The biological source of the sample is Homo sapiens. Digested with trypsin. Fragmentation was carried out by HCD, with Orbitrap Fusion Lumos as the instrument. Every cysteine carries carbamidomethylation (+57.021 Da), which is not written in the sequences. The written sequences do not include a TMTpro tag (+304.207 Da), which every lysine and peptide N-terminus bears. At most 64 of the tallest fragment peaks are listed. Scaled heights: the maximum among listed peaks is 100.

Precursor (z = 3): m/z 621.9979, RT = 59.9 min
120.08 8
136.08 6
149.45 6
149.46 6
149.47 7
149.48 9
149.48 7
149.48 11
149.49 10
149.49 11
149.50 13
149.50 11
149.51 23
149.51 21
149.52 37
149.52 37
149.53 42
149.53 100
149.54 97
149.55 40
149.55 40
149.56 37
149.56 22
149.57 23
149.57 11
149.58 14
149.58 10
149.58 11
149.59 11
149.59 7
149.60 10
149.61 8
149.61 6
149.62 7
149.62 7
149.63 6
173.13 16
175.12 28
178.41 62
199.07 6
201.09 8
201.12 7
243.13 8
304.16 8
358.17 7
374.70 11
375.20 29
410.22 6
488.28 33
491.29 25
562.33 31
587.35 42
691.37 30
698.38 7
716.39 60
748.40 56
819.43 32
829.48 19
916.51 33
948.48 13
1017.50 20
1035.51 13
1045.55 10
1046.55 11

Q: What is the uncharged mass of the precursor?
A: 1862.972 Da = 3 × (m/z − 1.00728).

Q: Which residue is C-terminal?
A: Arginine (R)

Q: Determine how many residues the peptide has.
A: Residues: 14.

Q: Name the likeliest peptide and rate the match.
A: WAEGAESLEVLAER [secure]

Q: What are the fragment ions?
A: 175.12: y1, 304.16: y2, 358.17: y3-NH3, 375.20: y3, 488.28: y4, 491.29: b1, 562.33: b2, 587.35: y5, 691.37: b3, 698.38: y6-H2O, 716.39: y6, 748.40: b4, 819.43: b5, 829.48: y7, 916.51: y8, 948.48: b6, 1017.50: b7-H2O, 1035.51: b7, 1045.55: y9, 1046.55: y9 M+1

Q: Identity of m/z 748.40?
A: Identity of m/z 748.40: b4 - the first 4 residues (WAEG), charge 1+.

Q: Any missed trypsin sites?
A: Zero.

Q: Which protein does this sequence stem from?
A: [F-actin]-monooxygenase MICAL1 (MICAL1, Q8TDZ2), residues 423 to 436.